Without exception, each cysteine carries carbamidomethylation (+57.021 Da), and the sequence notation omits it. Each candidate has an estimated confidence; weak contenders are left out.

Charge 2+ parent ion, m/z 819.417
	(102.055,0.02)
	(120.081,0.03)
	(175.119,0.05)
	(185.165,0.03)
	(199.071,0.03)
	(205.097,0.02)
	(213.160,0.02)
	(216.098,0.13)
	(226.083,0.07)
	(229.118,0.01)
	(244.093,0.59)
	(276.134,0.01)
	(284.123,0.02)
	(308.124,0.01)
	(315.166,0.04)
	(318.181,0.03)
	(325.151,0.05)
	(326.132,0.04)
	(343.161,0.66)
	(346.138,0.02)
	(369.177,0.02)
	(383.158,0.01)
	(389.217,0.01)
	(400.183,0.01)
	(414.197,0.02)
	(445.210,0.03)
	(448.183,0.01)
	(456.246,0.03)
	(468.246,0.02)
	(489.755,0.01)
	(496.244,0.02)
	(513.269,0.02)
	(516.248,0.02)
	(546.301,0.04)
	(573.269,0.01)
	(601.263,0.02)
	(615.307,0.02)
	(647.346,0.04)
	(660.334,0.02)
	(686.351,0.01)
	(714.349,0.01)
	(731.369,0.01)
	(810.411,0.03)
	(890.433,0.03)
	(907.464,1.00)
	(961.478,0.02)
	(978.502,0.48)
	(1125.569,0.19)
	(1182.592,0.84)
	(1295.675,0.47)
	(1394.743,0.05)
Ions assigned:
- y1 +R, 175.119
- y6, 546.301
- y7 +T, 647.346
- y8 +Y, 810.411
- y9 +P, 907.464
- y10 +A, 978.502
- y10^2, 489.755
- y11 +F, 1125.569
- y12 +G, 1182.592
- y13 +I, 1295.675
- y14 +V, 1394.743
- b2 +NE, 244.093
- b3 +V, 343.161
- b4 +I, 456.246
- b5 +G, 513.269
- b6 +F, 660.334
- b7 +A, 731.369
- y9-NH3, 890.433
- y10-NH3, 961.478
- b2-H2O, 226.083
- b3-H2O, 325.151
- b3-NH3, 326.132
- b5-NH3, 496.244
- b7-NH3, 714.349
- a2, 216.098
- a3, 315.166
- int(VI-CO), 185.165
- int(GF), 205.097
- int(VI), 213.160
- int(EV), 229.118
- int(GFA), 276.134
- int(IGF), 318.181
- int(IGFA), 389.217
- immonium E, 102.055
- immonium F, 120.081
Sequence: NEVIGFAPYTGSGAVR
Confidence: very strong
PTMs: none
Chemical formula: C73H112N20O23
Calculated monoisotopic mass: 1636.8209 Da
Backbone bonds with an ion: 10 of 15
Measured neutral mass: 1636.819 Da
Order not fixed by the main ion series: N1-E2, G11-V15

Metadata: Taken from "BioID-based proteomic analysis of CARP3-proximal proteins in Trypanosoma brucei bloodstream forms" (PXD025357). The sample material stems from Trypanosoma brucei. Conditions of this sample: material: cells; time: bloodstream form. Cleavage enzyme: trypsin. Acquisition instrument: Q Exactive. Fragments with a clear isotope pattern were recalculated as singly charged ions.